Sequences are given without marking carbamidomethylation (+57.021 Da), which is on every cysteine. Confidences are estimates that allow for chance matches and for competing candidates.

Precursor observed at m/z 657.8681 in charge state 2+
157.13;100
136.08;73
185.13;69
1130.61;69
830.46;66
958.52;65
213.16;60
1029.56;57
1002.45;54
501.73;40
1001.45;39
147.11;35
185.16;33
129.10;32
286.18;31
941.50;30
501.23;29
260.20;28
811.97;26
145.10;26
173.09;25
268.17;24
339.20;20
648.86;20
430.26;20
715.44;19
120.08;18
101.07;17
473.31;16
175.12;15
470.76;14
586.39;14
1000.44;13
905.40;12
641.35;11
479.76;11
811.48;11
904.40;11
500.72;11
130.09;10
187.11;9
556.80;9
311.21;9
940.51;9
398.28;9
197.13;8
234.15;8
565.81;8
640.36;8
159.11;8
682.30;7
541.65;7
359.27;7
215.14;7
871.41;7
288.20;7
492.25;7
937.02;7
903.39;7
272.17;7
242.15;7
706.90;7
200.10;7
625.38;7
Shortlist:
1. ALTAQDELNVLK	very high
Modified residues: none
Precursor error: +2.0 ppm
Bond coverage: 10 of 11
Precursor neutral mass: 1313.722 Da
Fragment matches:
- a2, 157.13
- b2, 185.13
- y10, 1130.61
- y7, 830.46
- y8, 958.52
- int(VL), 213.16
- y9, 1029.56
- y1, 147.11
- int(VL-CO), 185.16
- y1-H2O, 129.10
- b3, 286.18
- y8-NH3, 941.50
- y2, 260.20
- int(TA-CO), 145.10
- int(TA), 173.09
- b3-H2O, 268.17
- b4-H2O, 339.20
- precursor-H2O²⁺, 648.86
- y6, 715.44
- imm Q, 101.07
- y4, 473.31
- y8-H2O²⁺, 470.76
- y5, 586.39
- y8²⁺, 479.76
- y1-NH3, 130.09
- y10-H2O²⁺, 556.80
- y8-H2O, 940.51
- int(LT-H2O), 197.13
- y10²⁺, 565.81
- y3, 359.27
- int(LT), 215.14
- int(AQ), 200.10

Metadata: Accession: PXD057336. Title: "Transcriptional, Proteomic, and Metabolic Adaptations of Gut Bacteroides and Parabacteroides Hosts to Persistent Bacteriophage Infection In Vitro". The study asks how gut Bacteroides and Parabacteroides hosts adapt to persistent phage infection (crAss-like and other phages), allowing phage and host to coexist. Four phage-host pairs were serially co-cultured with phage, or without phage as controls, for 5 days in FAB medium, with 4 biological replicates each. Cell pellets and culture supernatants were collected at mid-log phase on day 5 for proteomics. Proteins were digested with trypsin. Tandem mass spectra were obtained on Orbitrap Exploris 480 by means of HCD fragmentation.